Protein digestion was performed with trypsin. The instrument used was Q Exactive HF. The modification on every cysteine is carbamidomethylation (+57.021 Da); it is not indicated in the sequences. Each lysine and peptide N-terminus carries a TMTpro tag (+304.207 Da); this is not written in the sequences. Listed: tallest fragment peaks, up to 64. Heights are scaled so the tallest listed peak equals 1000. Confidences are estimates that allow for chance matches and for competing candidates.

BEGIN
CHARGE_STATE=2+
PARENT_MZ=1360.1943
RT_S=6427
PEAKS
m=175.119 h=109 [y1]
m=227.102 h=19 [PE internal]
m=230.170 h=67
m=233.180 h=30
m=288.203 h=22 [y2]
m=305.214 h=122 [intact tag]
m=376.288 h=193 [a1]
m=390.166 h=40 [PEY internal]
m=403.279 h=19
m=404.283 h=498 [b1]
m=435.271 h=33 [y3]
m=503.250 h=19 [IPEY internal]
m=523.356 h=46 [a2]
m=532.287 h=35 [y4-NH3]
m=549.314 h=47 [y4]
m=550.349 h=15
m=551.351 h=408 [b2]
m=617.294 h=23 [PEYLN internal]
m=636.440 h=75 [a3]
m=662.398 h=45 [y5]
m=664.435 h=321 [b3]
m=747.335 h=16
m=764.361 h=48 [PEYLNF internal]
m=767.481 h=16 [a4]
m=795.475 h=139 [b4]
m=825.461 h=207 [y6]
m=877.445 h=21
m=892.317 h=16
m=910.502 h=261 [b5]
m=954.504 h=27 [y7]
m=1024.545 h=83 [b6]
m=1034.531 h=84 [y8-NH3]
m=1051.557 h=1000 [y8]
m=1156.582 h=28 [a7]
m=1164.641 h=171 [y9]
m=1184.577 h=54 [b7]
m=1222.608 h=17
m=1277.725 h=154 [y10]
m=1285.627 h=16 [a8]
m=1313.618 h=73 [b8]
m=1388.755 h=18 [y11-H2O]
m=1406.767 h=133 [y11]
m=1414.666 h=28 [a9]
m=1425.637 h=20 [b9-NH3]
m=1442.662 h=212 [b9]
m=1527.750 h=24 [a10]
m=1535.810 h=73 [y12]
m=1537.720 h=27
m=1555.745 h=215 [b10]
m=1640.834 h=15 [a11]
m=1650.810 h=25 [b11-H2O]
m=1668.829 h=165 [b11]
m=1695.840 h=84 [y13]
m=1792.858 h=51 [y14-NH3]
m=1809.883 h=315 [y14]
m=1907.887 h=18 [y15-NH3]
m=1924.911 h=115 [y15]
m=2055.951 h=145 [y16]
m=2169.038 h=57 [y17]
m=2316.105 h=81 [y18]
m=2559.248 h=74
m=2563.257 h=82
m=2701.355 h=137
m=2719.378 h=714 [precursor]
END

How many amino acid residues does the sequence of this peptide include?
19 amino acid residues.

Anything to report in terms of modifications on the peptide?
None.

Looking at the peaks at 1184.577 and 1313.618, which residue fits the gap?
It works out to 129.041, which fits glutamate (E) (residue mass 129.043).

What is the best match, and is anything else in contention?
#1 VFIMDNCEELIPEYLNFIR (confidence 99%)

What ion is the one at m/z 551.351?
Identity of m/z 551.351: b2 - the first 2 residues (VF), charge 1+.